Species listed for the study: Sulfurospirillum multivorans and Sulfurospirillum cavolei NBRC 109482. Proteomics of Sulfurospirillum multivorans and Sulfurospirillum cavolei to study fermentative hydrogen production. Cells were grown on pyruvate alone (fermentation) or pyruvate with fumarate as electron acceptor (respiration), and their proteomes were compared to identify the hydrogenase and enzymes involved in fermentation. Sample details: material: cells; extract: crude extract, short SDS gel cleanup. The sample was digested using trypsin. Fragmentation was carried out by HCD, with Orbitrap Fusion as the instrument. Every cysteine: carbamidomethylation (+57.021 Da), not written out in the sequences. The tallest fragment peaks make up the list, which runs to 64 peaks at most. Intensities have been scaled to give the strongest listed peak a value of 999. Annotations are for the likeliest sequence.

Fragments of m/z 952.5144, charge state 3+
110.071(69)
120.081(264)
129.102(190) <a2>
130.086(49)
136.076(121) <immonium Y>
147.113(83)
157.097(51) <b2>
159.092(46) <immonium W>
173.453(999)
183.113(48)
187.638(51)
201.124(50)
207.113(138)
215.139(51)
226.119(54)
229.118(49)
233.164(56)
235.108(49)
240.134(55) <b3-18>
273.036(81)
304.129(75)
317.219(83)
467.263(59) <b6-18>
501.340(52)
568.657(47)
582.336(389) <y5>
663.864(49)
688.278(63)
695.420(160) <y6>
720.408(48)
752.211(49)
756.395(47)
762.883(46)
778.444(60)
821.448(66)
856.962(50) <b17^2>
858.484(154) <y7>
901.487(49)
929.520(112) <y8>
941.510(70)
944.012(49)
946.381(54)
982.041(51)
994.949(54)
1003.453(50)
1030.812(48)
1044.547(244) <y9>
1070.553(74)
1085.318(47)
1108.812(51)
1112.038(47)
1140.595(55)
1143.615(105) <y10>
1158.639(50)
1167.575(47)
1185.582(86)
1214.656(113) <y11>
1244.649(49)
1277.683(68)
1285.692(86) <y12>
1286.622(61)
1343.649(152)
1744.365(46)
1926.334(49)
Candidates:
- VGTVGAWGQ(deam)KILDLMAAVDAYIPNPVR (0.50)
- VGTVGAWGQKILDLMAAVDAYIPNPVR selected as M+1 (0.35)
- anything else (0.15)
Protein match: Elongation factor Tu (tuf, A0AA86DX87)
Position in protein: 184-210